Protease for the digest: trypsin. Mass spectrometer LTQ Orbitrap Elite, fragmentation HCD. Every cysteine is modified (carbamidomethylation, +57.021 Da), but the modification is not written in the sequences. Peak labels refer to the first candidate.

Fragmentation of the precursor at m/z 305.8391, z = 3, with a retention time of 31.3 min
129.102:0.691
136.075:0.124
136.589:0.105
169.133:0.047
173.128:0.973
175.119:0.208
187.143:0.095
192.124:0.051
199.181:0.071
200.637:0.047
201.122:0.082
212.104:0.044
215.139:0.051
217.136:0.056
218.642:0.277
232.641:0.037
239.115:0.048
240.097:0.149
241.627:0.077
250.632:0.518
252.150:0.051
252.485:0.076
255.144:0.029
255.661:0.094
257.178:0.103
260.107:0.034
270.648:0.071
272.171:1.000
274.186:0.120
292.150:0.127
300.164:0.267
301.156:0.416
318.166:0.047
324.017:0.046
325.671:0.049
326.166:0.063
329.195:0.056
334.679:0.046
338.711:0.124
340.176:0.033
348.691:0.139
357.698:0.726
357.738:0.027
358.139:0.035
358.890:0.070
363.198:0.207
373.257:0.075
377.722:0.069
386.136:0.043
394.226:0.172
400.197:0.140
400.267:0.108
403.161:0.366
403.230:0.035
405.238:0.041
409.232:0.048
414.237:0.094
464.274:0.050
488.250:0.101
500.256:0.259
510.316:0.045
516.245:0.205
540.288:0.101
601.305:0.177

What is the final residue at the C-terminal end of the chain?
Arginine, i.e. R.

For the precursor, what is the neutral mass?
Computed: 914.495 Da. Method: (m/z − 1.00728) × 3.

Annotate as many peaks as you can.
  175.119 y1+
  272.171 y2+
  136.589 y2++
  400.267 y3+
  200.637 y3++
  257.178 y4++
  338.711 y5++
  240.097 b2+
  403.161 b3+
  516.245 b4+
  255.144 y2-NH3+
  192.124 y3-NH3++
  394.226 y6-NH3++
  386.136 b3-NH3+
  212.104 a2+
  488.250 a4+
  300.164 precursor-NH3+++
  136.075 Y immonium

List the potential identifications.
(pyro)-QQYLKPR - 0.98

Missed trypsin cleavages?
No site was missed.

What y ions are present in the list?
y1, y2, y3, y4 and y5.

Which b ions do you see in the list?
b2, b3 and b4.